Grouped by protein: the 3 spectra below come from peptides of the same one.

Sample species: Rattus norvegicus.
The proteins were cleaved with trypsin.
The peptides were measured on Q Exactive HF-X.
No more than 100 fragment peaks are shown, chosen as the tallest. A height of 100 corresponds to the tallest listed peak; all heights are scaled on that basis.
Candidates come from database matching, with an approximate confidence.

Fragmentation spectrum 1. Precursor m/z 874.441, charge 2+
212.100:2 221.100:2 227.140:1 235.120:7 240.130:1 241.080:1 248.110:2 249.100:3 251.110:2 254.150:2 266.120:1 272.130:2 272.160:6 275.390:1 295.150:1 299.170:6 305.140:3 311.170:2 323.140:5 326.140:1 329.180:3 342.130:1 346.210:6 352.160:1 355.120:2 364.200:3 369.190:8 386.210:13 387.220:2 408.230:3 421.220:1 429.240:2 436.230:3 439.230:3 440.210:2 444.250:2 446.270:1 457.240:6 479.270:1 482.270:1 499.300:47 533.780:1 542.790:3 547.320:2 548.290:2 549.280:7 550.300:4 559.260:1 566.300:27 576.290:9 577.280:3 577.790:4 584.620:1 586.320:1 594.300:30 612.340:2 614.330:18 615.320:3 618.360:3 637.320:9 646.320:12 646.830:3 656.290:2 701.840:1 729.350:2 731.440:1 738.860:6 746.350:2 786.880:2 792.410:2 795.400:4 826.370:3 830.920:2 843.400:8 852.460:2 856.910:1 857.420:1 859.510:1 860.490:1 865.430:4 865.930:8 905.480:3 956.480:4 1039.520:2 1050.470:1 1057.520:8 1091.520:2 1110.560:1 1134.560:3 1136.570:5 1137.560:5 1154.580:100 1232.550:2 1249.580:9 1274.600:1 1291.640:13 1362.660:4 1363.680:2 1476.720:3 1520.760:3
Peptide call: SALGQHPTINDDLPNR, 99%
Fragment matches:
* 386.210 = y3
* 499.300 = y4
* 614.330 = y5
* 729.350 = y6
* 843.400 = y7
* 956.480 = y8
* 1057.520 = y9
* 1154.580 = y10
* 577.790 = y10 2+
* 1291.640 = y11
* 646.320 = y11 2+
* 1476.720 = y13
* 738.860 = y13 2+
* 795.400 = y14 2+
* 830.920 = y15 2+
* 272.160 = b3
* 329.180 = b4
* 457.240 = b5
* 594.300 = b6
* 792.410 = b8
* 905.480 = b9
* 1134.560 = b11
* 1249.580 = b12
* 1362.660 = b13
* 272.130 = y2-NH3
* 369.190 = y3-NH3
* 482.270 = y4-NH3
* 826.370 = y7-NH3
* 1039.520 = y9-H2O
* 1136.570 = y10-H2O
* 1137.560 = y10-NH3
* 1274.600 = y11-NH3
* 637.320 = y11-H2O 2+
* 701.840 = y12-NH3 2+
* 786.880 = y14-NH3 2+
* 254.150 = b3-H2O
* 311.170 = b4-H2O
* 439.230 = b5-H2O
* 440.210 = b5-NH3
* 576.290 = b6-H2O
* 577.280 = b6-NH3
* 559.260 = b11-NH3 2+
* 1232.550 = b12-NH3
* 566.300 = a6
* 865.430 = prec-H2O 2+
* 865.930 = prec-NH3 2+
* 235.120 = internal-HP
* 299.170 = internal-LGQ
* 436.230 = internal-LGQH
* 656.290 = internal-PTINDD

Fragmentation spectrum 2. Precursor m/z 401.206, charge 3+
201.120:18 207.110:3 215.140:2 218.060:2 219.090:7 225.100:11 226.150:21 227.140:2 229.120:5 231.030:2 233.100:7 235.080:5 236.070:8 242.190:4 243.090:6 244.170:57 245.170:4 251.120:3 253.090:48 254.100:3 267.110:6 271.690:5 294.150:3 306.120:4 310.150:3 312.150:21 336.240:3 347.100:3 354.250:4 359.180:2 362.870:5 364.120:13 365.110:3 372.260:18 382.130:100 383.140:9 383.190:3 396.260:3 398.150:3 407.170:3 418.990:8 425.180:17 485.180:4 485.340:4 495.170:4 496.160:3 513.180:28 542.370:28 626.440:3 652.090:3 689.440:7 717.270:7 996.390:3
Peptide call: DHEMFGLKPK, 99%
Fragment matches:
* 244.170 = y2
* 372.260 = y3
* 485.340 = y4
* 542.370 = y5
* 271.690 = y5 2+
* 689.440 = y6
* 253.090 = b2
* 382.130 = b3
* 513.180 = b4
* 717.270 = b6
* 227.140 = y2-NH3
* 354.250 = y3-H2O
* 235.080 = b2-H2O
* 364.120 = b3-H2O
* 495.170 = b4-H2O
* 225.100 = a2
* 242.190 = internal-LK
* 267.110 = internal-HE
* 396.260 = internal-GLKP
* 398.150 = internal-HEM

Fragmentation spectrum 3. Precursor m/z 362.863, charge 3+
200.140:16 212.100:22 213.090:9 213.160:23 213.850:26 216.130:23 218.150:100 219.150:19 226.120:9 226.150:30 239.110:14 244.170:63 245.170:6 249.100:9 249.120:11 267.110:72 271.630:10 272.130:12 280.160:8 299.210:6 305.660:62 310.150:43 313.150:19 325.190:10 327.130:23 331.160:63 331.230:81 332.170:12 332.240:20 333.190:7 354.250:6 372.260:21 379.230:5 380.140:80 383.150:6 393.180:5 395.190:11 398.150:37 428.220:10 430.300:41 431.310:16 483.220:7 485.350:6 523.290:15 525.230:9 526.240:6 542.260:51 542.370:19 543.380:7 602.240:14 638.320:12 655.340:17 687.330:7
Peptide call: HEMFGLKPK, 99%
Fragment matches:
* 244.170 = y2
* 372.260 = y3
* 485.350 = y4
* 542.370 = y5
* 267.110 = b2
* 398.150 = b3
* 602.240 = b5
* 354.250 = y3-H2O
* 249.100 = b2-H2O
* 380.140 = b3-H2O
* 239.110 = a2
* 299.210 = internal-GLK

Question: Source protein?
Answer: Flavin-containing monooxygenase 5 (Fmo5, Q8K4C0).

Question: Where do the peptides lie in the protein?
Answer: DHEMFGLKPK (266-275), HEMFGLKPK (267-275), SALGQHPTINDDLPNR (277-292).

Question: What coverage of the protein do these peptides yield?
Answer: Of the 533 residues in the protein, the peptides cover 26, or 5%.